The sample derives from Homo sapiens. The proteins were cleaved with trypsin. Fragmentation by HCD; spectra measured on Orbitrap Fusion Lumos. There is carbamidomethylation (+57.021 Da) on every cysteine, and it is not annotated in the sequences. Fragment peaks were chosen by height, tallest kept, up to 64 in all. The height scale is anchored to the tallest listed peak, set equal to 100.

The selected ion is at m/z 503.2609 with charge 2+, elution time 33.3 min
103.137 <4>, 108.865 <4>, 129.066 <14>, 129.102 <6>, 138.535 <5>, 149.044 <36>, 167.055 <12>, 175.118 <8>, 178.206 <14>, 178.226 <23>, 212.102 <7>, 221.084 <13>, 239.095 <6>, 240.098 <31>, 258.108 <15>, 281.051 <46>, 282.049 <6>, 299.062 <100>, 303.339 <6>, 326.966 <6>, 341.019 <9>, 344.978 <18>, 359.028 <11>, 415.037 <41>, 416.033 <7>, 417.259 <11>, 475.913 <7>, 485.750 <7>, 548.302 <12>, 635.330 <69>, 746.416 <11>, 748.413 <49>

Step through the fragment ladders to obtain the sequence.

The neutral mass is 1004.507 Da for the 2+ precursor at m/z 503.2609.

Stepping through the y ions from the C-terminus, beginning from water plus a proton (19.018):
y1 175.118: +156.100 = R
y ion 417.259: +242.141 = a gap, perhaps E + L/I, or K + N
y ion 548.302: +131.043 = M
y ion 635.330: +87.028 = S
y ion 748.413: +113.083 = L/I
The whole peptide (MH+) lies 257.10 above the last y ion, matching a gap, perhaps A + W, or C(+57.02) + P, or E + Q

That gives [257.10]LSM[242.141]R; these steps do not settle the rest. L stands for leucine or isoleucine, which have the same mass.

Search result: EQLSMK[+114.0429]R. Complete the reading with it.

257.10: EQ, 257.101 by calculation
242.141: K[+114.0429], 242.138 by calculation
Peptide mass: 1004.507 Da (calculated).

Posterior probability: 99%
Peaks accounted for: [(175.118, "y1 +R"), (417.259, "y2 +K[+114.0429]"), (548.302, "y3 +M"), (635.330, "y4 +S"), (748.413, "y5 +L"), (258.108, "b2 +EQ"), (240.098, "b2-H2O")]